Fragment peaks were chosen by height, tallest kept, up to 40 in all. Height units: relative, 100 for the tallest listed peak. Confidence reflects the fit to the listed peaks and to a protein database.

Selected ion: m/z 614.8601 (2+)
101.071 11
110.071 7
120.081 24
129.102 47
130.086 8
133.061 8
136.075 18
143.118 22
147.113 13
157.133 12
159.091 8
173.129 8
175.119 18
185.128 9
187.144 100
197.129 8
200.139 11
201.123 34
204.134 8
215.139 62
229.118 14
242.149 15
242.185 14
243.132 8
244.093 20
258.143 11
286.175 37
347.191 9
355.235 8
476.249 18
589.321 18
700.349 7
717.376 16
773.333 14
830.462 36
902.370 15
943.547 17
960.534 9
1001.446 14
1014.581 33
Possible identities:
1. TLAILQIEAEK (confidence 99%)
Elemental formula: C55H97N13O18 | Precursor mass error: -1.5 ppm | Matched intensity: 63% | Backbone bonds with an ion: 7 of 10 | Precursor neutral mass: 1227.706 Da | Order not fixed by the main ion series: T1-L2, I7-E8, A9-E10
What each peak is: y1 (147.113), y3 (347.191), y5 (589.321), y6 (717.376), y7 (830.462), y8 (943.547), y9 (1014.581), b2 (215.139), b3 (286.175), y1-H2O (129.102), y1-NH3 (130.086), y2-H2O (258.143), y6-NH3 (700.349), b2-H2O (197.129), a2 (187.144), internal LA-CO (157.133), internal LA (185.128), internal LQ (242.149), internal IE (243.132), internal ILQ (355.235), imm. Q (101.071)

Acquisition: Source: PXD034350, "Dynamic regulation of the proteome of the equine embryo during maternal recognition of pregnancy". Biological source: Equus caballus. The study examines how the proteome and transcriptome of the equine embryo change during maternal recognition of pregnancy. Embryos were collected by uterine flushing from mares on days 10 to 13 after ovulation, and proteins were compared mainly between small (≤5 mm) and large (≥7 mm) embryos. Experimental condition: material: embryo (conceptus). Digested with trypsin. MS/MS on Q Exactive HF, fragmentation by HCD.